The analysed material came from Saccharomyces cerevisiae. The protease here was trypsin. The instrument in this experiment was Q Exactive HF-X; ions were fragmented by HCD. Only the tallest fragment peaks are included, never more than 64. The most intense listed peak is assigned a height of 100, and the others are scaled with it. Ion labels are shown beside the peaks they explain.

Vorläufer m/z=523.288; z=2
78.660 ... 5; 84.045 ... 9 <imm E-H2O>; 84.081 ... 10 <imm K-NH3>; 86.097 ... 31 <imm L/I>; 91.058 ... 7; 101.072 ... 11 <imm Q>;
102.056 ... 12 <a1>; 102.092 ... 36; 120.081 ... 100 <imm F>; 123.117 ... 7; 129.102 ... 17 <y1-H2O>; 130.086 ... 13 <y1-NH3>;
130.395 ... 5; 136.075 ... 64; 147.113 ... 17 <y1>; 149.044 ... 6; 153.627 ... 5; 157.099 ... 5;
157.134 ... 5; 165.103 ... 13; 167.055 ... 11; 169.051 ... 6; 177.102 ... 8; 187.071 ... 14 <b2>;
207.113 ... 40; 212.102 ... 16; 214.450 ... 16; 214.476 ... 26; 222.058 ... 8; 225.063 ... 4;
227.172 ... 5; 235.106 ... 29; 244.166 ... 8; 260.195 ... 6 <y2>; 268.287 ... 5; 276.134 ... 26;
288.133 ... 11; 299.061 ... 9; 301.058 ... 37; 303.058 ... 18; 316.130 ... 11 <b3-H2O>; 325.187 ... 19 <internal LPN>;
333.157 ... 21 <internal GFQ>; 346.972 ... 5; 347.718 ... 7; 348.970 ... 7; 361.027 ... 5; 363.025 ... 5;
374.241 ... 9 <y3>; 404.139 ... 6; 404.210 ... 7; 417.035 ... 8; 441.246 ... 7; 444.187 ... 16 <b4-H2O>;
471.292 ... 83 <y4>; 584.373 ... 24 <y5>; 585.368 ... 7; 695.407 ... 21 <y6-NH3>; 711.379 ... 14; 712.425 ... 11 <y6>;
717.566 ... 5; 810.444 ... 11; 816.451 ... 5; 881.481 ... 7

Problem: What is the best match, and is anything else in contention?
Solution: EGFQLPNIK
Reliability: confident